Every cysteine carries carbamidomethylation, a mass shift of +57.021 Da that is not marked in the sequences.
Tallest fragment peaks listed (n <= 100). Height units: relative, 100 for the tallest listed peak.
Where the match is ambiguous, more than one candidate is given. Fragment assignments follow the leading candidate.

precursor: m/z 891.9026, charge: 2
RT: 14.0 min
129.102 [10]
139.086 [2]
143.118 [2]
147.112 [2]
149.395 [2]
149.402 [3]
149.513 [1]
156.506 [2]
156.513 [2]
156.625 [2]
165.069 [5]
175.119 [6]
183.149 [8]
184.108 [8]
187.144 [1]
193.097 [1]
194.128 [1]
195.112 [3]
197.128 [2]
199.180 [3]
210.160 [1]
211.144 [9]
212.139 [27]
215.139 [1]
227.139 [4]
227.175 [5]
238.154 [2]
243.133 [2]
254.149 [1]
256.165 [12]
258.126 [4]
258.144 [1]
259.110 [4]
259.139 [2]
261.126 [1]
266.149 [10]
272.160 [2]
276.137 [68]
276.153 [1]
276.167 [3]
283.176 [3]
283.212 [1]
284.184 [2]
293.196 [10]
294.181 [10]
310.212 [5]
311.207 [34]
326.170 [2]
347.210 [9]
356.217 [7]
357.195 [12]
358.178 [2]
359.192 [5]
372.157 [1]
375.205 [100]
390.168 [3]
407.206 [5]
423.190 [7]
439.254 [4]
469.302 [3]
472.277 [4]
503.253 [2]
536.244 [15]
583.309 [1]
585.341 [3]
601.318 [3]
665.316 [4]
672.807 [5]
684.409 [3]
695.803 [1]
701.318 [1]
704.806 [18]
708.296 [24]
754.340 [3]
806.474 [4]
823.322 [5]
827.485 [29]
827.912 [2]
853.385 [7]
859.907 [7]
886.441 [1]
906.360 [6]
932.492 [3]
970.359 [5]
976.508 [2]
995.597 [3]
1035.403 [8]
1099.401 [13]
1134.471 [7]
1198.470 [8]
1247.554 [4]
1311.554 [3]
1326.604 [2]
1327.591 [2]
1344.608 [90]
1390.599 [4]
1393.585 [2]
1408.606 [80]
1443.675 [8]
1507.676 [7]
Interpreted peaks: 175.119 y1+, 276.167 y2+, 407.206 y3+, 536.244 y4+, 708.296 y6+, 823.322 y7+, 970.359 y8+, 1099.401 y9+, 1198.470 y10+, 1311.554 y11+, 1408.606 y12+, 704.806 y12++, 276.137 b2+, 375.205 b3+, 585.341 b5+, 684.409 b6+, 1247.554 b11+, 259.139 y2-NH3+, 906.360 y8-CH4SO+, 1035.403 y9-CH4SO+, 1134.471 y10-CH4SO+, 1344.608 y12-CH4SO+, 1390.599 y12-H2O+, 672.807 y12-CH4SO++, 695.803 y12-H2O++, 1443.675 y13-CH4SO+, 212.139 b2-CH4SO+, 258.126 b2-H2O+, 259.110 b2-NH3+, 311.207 b3-CH4SO+, 357.195 b3-H2O+, 358.178 b3-NH3+, 347.210 a3+, 859.907 precursor-CH4SO++, 183.149 PL-CO internal, 197.128 VP internal, 211.144 PL internal, 310.212 VPL internal, 439.254 PLVE internal, 701.318 PLVEM[+15.9949]D internal
Putative peptide: M[+15.9949]KVPLVEM[+15.9949]DGDEMTR [99%]
Calculated monoisotopic mass: 1781.7998 Da | Cleavages seen: 12 of 14 | From protein: Isocitrate dehydrogenase [NADP] (Cthe_0285, A3DC45)

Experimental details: Enzyme used for proteolysis: trypsin. Spectra were acquired by HCD fragmentation; the instrument was Q Exactive.